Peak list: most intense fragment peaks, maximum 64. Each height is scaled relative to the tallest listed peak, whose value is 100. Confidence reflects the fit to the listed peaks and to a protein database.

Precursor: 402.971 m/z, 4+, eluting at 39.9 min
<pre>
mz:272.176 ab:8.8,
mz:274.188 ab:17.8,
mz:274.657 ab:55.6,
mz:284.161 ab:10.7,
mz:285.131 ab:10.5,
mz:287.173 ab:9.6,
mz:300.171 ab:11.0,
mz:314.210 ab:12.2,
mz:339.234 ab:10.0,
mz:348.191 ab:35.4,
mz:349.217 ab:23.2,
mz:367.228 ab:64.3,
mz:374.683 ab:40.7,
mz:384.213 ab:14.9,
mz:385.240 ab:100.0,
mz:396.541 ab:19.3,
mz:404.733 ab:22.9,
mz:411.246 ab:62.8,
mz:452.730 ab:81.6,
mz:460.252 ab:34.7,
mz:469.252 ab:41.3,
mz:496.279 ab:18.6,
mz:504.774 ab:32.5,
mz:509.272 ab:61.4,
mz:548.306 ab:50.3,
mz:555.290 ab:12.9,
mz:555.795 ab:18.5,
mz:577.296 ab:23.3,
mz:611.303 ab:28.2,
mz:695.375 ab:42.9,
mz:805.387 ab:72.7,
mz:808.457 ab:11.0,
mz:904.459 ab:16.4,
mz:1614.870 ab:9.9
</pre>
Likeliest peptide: SLLWTAELFHHVR
Conf.: near certain
Modifications: none; Formula: C76H113N21O18; Intensity explained: 40%; Observed mass: 1607.855 Da; Order not shown by the fragments: S1-L3, V12-R13
Annotation: 274.188 (y2), 411.246 (y3), 548.306 (y4), 274.657 (y4²⁺), 695.375 (y5), 348.191 (y5²⁺), 808.457 (y6), 404.733 (y6²⁺), 469.252 (y7²⁺), 504.774 (y8²⁺), 555.290 (y9²⁺), 314.210 (b3), 460.252 (y7-H2O²⁺)
Further peaks fit a co-eluting peptide: STLVGHDTFTK (3+), giving 496.279 (y4), 611.303 (y5), 805.387 (y7), 904.459 (y8)

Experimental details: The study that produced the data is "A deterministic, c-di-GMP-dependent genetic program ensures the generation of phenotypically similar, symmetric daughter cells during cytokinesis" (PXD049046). Taxon: Myxococcus xanthus. Digestion protease: trypsin. Data were collected with HCD fragmentation on Orbitrap Exploris 480.